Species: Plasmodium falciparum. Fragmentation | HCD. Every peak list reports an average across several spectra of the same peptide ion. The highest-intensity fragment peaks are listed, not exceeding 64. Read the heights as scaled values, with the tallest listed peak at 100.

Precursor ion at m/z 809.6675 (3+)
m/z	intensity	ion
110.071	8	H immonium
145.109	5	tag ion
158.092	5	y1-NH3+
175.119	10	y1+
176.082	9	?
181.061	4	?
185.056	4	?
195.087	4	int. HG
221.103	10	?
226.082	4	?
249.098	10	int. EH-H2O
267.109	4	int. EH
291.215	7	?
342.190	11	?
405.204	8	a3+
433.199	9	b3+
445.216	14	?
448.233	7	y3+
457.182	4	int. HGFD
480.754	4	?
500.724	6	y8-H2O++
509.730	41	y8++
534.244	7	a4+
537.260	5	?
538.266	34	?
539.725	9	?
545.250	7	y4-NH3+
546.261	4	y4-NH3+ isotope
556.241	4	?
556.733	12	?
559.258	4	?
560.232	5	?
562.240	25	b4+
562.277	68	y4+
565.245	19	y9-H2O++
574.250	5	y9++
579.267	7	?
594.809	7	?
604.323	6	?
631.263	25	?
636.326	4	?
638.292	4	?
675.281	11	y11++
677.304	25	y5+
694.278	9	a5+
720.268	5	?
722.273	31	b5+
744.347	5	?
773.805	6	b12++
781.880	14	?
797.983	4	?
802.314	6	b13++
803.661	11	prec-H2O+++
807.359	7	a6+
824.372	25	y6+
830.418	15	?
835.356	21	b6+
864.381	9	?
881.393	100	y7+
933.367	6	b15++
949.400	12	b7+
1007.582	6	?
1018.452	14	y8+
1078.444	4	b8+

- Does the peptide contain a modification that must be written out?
  The answer is yes: an iTRAQ 4-plex tag on the N-terminus, carbamidomethylation on C3, carbamidomethylation on C5 and carbamidomethylation on C17.

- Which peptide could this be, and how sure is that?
  (+144.10)-AGC(+57.02)EC(+57.02)LNESDEHGFDNC(+57.02)LR
Match probability: 99%

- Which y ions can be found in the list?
  y1, y3, y4, y5, y6, y7, y8, y9 and y11.

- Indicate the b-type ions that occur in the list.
  b3, b4, b5, b6, b7, b8, b12, b13 and b15.

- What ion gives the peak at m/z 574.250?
  m/z 574.250 represents y9++, namely the last 9 residues (EHGFDNCLR), charge 2+.